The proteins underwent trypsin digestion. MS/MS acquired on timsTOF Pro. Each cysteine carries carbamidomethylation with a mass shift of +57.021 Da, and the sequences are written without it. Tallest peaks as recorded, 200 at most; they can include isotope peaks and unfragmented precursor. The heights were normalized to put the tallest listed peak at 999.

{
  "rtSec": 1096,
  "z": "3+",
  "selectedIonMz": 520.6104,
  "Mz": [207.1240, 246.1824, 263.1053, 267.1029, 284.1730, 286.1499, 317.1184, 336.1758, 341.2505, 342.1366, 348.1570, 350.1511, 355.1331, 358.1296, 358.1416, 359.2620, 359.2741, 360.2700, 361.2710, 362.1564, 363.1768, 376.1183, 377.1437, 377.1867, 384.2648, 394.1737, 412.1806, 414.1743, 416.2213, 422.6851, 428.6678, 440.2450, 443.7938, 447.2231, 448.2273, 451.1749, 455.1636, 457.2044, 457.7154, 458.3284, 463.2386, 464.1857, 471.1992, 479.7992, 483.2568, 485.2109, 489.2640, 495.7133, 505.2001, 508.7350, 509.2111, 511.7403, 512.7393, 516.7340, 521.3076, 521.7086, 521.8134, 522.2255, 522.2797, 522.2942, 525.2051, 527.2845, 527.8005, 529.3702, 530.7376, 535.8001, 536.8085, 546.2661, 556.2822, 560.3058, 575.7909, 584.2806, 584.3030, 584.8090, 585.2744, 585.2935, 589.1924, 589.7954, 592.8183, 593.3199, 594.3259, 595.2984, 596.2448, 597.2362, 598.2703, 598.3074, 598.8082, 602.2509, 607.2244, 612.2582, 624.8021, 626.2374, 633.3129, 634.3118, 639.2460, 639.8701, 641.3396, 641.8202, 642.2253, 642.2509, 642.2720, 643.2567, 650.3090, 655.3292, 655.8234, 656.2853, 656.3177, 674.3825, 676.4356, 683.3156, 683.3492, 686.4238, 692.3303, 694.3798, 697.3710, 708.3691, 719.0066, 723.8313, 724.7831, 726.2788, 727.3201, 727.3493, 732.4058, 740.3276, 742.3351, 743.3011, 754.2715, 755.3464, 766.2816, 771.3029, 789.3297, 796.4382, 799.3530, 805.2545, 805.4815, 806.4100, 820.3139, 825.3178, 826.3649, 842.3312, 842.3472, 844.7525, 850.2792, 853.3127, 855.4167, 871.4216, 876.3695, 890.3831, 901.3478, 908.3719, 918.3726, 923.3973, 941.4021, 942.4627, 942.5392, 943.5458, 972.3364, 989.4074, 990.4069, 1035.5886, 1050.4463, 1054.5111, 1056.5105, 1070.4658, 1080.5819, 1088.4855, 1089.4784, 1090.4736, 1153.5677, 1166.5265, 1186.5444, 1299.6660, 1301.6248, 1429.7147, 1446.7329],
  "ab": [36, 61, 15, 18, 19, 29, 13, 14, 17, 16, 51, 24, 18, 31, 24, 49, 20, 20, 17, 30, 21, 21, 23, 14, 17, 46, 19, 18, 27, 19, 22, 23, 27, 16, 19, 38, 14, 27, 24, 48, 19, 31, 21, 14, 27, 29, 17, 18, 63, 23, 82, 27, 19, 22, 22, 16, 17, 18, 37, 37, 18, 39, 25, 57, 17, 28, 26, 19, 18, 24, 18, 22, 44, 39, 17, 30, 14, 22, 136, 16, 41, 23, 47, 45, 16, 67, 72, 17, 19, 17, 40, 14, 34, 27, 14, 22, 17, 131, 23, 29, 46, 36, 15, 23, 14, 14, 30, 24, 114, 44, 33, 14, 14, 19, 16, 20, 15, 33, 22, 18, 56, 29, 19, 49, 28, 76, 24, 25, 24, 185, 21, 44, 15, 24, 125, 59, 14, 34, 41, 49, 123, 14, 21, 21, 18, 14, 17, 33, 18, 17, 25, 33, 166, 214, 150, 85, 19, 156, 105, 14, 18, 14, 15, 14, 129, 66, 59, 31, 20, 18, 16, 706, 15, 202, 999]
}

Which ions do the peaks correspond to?
y2 = 246.1824, int(EFA) = 348.1570, y3 = 359.2620, int(FDN) = 377.1437, int(HEF) = 414.1743, int(EFAV) = 447.2231, y4 = 458.3284, int(HEFA) = 485.2109, int(FDNQ) = 505.2001, int(NQHE) = 509.2111, y9-NH3^2 = 527.2845, y5 = 529.3702, y9^2 = 535.8001, y10-NH3^2 = 584.3030, y10-NH3^2 13C = 584.8090, y10^2 = 592.8183, y10^2 13C = 593.3199, y11-H2O^2 = 641.3396, y11-NH3^2 = 641.8202, y6 = 676.4356, a6 = 727.3493, b6 = 755.3464, y7 = 805.4815, y8 = 942.5392, y8 13C = 943.5458, y11 = 1299.6660, y12-NH3 = 1429.7147, y12 = 1446.7329

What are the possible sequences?
IFDNQHEFAVLVK
Confidence in the match: confident, 99%